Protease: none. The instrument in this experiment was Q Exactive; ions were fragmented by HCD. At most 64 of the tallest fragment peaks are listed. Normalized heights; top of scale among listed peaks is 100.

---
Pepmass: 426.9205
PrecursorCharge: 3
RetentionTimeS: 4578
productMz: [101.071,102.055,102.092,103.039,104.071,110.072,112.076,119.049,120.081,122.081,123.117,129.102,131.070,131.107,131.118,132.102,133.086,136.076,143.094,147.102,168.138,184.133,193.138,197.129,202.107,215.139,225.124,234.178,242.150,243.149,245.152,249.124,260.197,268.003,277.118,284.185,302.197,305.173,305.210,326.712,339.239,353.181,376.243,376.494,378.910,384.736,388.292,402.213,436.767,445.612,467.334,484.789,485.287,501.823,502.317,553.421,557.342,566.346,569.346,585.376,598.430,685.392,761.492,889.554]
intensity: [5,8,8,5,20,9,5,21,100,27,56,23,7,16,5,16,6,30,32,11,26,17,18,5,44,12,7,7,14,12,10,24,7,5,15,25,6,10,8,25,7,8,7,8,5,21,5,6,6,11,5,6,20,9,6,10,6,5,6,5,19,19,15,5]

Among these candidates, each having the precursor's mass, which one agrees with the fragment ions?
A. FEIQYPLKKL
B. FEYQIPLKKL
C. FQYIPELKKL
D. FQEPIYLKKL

Final answer: A, FEIQYPLKKL.

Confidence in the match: 0.99
Annotated peaks:
* 132.102 = y1
* 260.197 = y2
* 388.292 = y3
* 598.430 = y5
* 761.492 = y6
* 889.554 = y7
* 501.823 = y8²⁺
* 566.346 = y9²⁺
* 277.118 = b2
* 436.767 = y7-NH3²⁺
* 557.342 = y9-H2O²⁺
* 249.124 = a2
* 339.239 = int. PLK
* 467.334 = int. PLKK
* 101.071 = imm(Q)
* 102.055 = imm(E)
* 120.081 = imm(F)
* 136.076 = imm(Y)